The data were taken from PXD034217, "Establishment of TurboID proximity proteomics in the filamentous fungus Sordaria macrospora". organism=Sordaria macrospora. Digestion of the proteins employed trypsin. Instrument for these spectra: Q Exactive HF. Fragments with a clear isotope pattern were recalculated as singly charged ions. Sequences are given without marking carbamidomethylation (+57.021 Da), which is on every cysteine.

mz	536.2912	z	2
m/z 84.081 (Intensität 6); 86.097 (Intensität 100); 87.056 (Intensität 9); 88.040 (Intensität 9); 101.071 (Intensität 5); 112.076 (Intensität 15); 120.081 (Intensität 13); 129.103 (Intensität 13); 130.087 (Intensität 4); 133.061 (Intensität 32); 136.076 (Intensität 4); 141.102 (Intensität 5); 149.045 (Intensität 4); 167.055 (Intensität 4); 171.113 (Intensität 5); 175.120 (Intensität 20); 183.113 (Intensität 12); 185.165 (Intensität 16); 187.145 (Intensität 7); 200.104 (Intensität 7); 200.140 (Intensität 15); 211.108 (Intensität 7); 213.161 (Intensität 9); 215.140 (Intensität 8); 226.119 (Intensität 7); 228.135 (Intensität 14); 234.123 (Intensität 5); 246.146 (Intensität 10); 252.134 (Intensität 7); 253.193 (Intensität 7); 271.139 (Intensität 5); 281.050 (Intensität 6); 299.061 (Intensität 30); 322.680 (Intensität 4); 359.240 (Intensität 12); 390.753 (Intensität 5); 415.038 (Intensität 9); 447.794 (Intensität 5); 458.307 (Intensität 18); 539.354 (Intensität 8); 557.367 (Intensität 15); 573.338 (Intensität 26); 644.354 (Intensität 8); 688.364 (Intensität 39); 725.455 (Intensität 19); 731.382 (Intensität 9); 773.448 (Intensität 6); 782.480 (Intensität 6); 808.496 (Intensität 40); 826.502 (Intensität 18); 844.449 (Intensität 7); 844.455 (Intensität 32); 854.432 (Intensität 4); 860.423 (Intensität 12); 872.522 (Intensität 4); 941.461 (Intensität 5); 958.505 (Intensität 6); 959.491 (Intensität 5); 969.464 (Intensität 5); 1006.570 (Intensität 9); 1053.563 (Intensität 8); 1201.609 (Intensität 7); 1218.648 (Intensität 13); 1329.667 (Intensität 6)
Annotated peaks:
y1 +R 175.120
y3 +LA 359.240
y4 +V 458.307
y5 +D 573.338
y6 +D 688.364
y7 +K[+27.9949] 844.455
y8 +N 958.505
b2 +LN 228.135
y8-NH3 941.461
b2-NH3 211.108
a2 200.140
Imm-L/I 86.097
Imm-N 87.056
Imm-D 88.040
Best candidate: LNK[+27.9949]DDVLAR (0.90)
Modified residues: formylation on K3
Chemical formula: C45H78N14O16
Precursor error: -3.9 ppm
Explained intensity: 39%
Backbone bonds with an ion: 7 of 8
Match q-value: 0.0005
Organism: Sordaria macrospora
Neutral mass: 1070.568 Da